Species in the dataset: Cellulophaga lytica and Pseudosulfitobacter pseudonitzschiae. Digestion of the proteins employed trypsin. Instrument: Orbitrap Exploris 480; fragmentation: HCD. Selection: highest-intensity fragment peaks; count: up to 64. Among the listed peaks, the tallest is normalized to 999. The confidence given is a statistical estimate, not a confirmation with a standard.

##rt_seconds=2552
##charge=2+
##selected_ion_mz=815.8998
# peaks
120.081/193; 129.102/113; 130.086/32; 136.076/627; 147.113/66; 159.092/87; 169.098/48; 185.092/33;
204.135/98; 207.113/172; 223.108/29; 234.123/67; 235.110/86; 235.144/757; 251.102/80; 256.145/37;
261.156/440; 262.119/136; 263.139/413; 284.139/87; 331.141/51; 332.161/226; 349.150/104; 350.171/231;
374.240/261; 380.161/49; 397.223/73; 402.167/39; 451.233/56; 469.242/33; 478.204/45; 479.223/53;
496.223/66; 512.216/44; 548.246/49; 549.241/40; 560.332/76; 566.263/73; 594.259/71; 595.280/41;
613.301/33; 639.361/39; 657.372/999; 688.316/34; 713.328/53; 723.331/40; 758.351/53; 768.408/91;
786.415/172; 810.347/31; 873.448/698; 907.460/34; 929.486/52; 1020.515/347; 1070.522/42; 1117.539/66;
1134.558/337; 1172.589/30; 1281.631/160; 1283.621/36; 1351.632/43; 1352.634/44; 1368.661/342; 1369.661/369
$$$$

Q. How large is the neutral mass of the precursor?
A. The neutral mass is 1629.785 Da, from (m/z − 1.00728) × 2.

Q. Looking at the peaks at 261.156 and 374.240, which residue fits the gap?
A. Difference 113.084, in line with leucine or isoleucine (L/I) (residue mass 113.084).

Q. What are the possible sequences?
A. VYSFNFSEPWLGGK, probability 0.99

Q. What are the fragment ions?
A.
ion	m/z
y1+	147.113
y2+	204.135
y3+	261.156
y4+	374.240
y6+	657.372
y7+	786.415
y8+	873.448
y9+	1020.515
y10+	1134.558
y11+	1281.631
y12+	1368.661
b2+	263.139
b3+	350.171
b6+	758.351
y1-H2O+	129.102
y1-NH3+	130.086
y7-H2O+	768.408
y10-NH3+	1117.539
y12-NH3+	1351.632
b3-H2O+	332.161
b5-NH3+	594.259
b11-H2O+	1352.634
a2+	235.144
internal-SF-CO	207.113
internal-YS-CO	223.108
internal-FN-CO	234.123
internal-SF	235.110
internal-YS	251.102
internal-PW-CO	256.145
internal-FN	262.119
internal-PW	284.139
internal-SFN-H2O	331.141
internal-SFN	349.150
internal-PWL	397.223
internal-SFNF	496.223
internal-YSFN	512.216
F immonium	120.081
Y immonium	136.076
W immonium	159.092
y12+ iso1	1369.661

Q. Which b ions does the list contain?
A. b2, b3 and b6.

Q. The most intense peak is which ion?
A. What appears at m/z 657.372 is y6+, namely the last 6 residues (PWLGGK), charge 1+.

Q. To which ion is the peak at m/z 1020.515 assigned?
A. Ion y9+ is the peak at m/z 1020.515: the last 9 residues (FSEPWLGGK), charge 1+.